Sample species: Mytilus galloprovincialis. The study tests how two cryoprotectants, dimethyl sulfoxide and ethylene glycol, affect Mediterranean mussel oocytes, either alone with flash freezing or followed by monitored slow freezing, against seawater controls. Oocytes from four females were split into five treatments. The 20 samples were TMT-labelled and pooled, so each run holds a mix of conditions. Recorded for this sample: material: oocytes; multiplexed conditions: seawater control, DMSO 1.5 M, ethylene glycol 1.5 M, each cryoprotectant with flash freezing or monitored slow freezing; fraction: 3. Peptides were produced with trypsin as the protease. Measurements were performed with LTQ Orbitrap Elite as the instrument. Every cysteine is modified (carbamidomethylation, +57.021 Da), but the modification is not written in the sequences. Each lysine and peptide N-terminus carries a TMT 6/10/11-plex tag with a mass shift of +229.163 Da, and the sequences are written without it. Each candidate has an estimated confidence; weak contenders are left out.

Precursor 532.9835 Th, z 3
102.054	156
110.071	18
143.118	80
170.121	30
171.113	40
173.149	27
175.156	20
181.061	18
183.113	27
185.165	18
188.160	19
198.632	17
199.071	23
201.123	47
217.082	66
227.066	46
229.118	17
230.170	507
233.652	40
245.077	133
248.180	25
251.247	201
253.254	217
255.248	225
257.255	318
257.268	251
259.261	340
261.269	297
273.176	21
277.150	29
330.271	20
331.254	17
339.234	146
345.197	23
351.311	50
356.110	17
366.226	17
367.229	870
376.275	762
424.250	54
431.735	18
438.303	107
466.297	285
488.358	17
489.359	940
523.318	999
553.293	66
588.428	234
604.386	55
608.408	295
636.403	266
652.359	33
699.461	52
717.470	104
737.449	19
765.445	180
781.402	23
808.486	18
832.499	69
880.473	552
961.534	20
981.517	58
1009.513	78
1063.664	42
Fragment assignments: 376.275 y1 +K; 489.359 y2 +L; 588.428 y3 +V; 717.470 y4 +E; 832.499 y5 +D; 961.534 y6 +E; 367.229 b1 +H; 466.297 b2 +V; 233.652 b2^2; 523.318 b3 +G; 636.403 b4 +L; 765.445 b5 +E; 880.473 b6 +D; 1009.513 b7 +E; 699.461 y4-H2O; 431.735 b6-H2O^2; 339.234 a1; 438.303 a2; 608.408 a4; 737.449 a5; 981.517 a7; 143.118 internal-GL-CO; 171.113 internal-GL; 201.123 internal-EV-CO; 217.082 internal-ED-CO; 227.066 internal-ED-H2O; 229.118 internal-EV; 245.077 internal-ED; 102.054 Imm-E; 110.071 Imm-H; 230.170 whole tag
Top candidate: HVGLEDEVLK
Confidence: high, 99%
Mods: only the fixed ones
Calculated mass: 1595.9289 Da
Matched intensity: 74%
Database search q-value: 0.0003